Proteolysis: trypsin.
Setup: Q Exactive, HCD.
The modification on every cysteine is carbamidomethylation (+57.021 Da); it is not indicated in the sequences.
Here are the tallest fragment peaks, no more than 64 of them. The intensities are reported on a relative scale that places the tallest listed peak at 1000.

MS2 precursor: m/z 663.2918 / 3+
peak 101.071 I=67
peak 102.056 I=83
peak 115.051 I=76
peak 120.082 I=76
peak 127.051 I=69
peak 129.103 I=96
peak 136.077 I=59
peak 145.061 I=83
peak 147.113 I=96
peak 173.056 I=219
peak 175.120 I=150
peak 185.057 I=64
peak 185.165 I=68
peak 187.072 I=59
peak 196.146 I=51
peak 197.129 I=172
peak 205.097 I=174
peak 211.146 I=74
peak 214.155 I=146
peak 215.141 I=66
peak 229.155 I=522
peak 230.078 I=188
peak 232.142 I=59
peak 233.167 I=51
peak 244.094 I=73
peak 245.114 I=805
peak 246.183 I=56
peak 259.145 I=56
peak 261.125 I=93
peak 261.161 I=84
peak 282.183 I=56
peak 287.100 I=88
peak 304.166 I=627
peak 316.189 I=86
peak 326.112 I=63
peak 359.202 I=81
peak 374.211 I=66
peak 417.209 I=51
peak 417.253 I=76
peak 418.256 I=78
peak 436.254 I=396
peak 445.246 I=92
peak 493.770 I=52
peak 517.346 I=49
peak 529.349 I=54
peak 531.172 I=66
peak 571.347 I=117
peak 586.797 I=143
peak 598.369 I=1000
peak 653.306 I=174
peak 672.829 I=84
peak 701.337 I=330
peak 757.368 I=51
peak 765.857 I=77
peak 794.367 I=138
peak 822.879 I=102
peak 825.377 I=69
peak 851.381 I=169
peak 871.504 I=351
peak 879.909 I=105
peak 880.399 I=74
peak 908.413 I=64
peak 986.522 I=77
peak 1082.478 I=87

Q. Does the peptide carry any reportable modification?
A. Nope.

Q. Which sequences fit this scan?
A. DGGGGGGEGGDGEDPEQTKLR
Posterior probability: 99%

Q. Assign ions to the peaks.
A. y1+ (175.120), y4+ (517.346), y7+ (871.504), y7++ (436.254), y8+ (986.522), y8++ (493.770), y10++ (586.797), y12++ (672.829), y13++ (701.337), y14++ (765.857), y15++ (794.367), y16++ (822.879), y17++ (851.381), y18++ (879.909), y19++ (908.413), b2+ (173.056), b3+ (230.078), b4+ (287.100), b5-H2O+ (326.112), a2+ (145.061), GGE internal (244.094), immonium Q (101.071), immonium E (102.056)

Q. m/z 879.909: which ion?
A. Assignment for m/z 879.909: y18++, i.e. the last 18 residues (GGGGEGGDGEDPEQTKLR), charge 2+.

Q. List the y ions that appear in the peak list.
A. y1, y4, y7, y8, y10, y12, y13, y14, y15, y16, y17, y18 and y19.